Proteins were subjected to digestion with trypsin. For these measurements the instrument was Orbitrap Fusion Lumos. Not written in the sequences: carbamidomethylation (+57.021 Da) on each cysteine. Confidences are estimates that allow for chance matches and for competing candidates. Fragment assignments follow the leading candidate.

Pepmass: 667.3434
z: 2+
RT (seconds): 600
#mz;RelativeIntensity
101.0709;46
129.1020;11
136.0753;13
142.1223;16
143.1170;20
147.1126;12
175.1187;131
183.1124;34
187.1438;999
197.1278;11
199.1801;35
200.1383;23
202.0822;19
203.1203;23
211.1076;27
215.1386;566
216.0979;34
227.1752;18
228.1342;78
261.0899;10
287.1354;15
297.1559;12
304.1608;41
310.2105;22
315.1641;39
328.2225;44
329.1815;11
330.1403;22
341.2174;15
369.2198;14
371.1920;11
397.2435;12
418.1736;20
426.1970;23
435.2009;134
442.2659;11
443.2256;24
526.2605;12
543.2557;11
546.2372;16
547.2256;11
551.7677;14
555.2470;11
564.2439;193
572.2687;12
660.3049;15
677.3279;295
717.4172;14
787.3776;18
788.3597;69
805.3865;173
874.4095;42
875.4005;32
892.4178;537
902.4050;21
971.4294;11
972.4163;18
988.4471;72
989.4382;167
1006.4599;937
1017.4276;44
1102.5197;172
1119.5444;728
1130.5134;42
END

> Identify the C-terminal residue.
R (arginine).

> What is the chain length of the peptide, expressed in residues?
Residues: 11.

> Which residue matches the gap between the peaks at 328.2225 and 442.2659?
The gap amounts to 114.0434; the matching residue is asparagine (N) at residue mass 114.0429.

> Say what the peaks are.
y1 (175.1187) | y2 (304.1608) | y3 (435.2009) | y4 (564.2439) | y5 (677.3279) | y6 (805.3865) | y7 (892.4178) | y8 (1006.4599) | y9 (1119.5444) | b2 (215.1386) | b3 (328.2225) | b4 (442.2659) | y2-NH3 (287.1354) | y3-NH3 (418.1736) | y4-H2O (546.2372) | y5-NH3 (660.3049) | y6-H2O (787.3776) | y6-NH3 (788.3597) | y7-H2O (874.4095) | y8-H2O (988.4471) | y8-NH3 (989.4382) | y9-NH3 (1102.5197) | y9-NH3^2+ (551.7677) | b2-H2O (197.1278) | b3-H2O (310.2105) | a2 (187.1438) | int LL-CO (199.1801) | int LN-CO (200.1383) | int NS (202.0822) | int SQ (216.0979) | int LL (227.1752) | int LN (228.1342) | int EM (261.0899) | int LNS-H2O (297.1559) | int LNS (315.1641) | int SQL (329.1815) | int NSQ (330.1403) | int LLN (341.2174) | int QLE (371.1920) | int LNSQ (443.2256) | imm(Q) (101.0709)

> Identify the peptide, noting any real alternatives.
#1 TLLNSQLEMER | 0.99

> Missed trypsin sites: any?
There are none.

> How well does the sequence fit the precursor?
The m/z should be 667.3427 in theory, so the error is +1.1 ppm.

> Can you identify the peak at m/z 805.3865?
Ion y6 is the peak at m/z 805.3865: the last 6 residues (QLEMER), charge 1+.

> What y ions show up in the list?
y1, y2, y3, y4, y5, y6, y7, y8 and y9.